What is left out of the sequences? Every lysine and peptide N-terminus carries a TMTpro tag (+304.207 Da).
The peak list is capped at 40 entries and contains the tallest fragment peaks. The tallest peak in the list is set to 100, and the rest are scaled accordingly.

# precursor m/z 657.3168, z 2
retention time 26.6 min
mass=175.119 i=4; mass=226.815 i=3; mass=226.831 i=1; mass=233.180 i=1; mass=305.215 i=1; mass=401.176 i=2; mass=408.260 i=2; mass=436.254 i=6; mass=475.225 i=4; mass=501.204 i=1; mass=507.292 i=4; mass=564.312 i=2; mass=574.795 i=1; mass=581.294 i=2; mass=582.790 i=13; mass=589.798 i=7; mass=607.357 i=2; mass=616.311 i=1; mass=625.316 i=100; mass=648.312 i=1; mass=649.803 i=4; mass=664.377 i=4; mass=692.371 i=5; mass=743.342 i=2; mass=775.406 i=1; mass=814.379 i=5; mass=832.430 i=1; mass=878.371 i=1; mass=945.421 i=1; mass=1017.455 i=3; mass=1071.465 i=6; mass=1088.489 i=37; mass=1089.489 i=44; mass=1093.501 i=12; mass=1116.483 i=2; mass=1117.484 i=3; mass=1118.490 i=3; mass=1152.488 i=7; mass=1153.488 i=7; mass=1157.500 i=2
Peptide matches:
1. MAGQM(+15.99)GNER	90%
Monoisotopic mass: 1312.6188 Da
Precursor mass error: +0.2 ppm
Bonds covered: 6 of 8
Neutral mass: 1312.619 Da
Explained peaks:
mass=175.119 i=4 label=y1; mass=226.815 i=3 label=?; mass=226.831 i=1 label=?; mass=233.180 i=1 label=?; mass=305.215 i=1 label=cleaved tag; mass=401.176 i=2 label=y3-NH3; mass=408.260 i=2 label=a1; mass=436.254 i=6 label=b1; mass=475.225 i=4 label=y4; mass=501.204 i=1 label=?; mass=507.292 i=4 label=b2; mass=564.312 i=2 label=b3; mass=574.795 i=1 label=?; mass=581.294 i=2 label=?; mass=582.790 i=13 label=?; mass=589.798 i=7 label=?; mass=607.357 i=2 label=?; mass=616.311 i=1 label=?; mass=625.316 i=100 label=p-CH4SO++; mass=648.312 i=1 label=p-H2O++; mass=649.803 i=4 label=?; mass=664.377 i=4 label=a4; mass=692.371 i=5 label=b4; mass=743.342 i=2 label=y7-CH4SO; mass=775.406 i=1 label=b5-CH4SO; mass=814.379 i=5 label=y8-CH4SO; mass=832.430 i=1 label=b6-CH4SO; mass=878.371 i=1 label=y8; mass=945.421 i=1 label=?; mass=1017.455 i=3 label=?; mass=1071.465 i=6 label=?; mass=1088.489 i=37 label=?; mass=1089.489 i=44 label=?; mass=1093.501 i=12 label=?; mass=1116.483 i=2 label=?; mass=1117.484 i=3 label=?; mass=1118.490 i=3 label=?; mass=1152.488 i=7 label=?; mass=1153.488 i=7 label=?; mass=1157.500 i=2 label=?

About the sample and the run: The proteins underwent trypsin digestion. These spectra were measured on Orbitrap Fusion Lumos.